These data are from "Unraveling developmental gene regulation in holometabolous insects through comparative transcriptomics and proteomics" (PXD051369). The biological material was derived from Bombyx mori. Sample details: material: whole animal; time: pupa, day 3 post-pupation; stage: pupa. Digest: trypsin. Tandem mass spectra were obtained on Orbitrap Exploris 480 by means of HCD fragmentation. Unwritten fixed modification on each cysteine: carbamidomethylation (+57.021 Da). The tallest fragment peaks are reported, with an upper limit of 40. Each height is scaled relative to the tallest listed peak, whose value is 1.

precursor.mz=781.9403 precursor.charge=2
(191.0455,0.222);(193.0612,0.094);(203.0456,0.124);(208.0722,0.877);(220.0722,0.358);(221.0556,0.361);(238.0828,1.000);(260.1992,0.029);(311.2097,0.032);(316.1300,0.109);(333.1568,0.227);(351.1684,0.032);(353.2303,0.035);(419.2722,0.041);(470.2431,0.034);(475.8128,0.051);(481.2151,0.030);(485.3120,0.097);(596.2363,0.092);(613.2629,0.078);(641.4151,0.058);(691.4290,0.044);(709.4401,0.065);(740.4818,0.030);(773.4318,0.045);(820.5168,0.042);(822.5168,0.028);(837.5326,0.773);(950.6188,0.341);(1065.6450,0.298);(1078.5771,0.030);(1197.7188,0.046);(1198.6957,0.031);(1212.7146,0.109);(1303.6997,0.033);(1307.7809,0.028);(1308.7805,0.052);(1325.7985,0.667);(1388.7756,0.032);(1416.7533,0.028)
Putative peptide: unidentified
Neutral mass: 1561.866 Da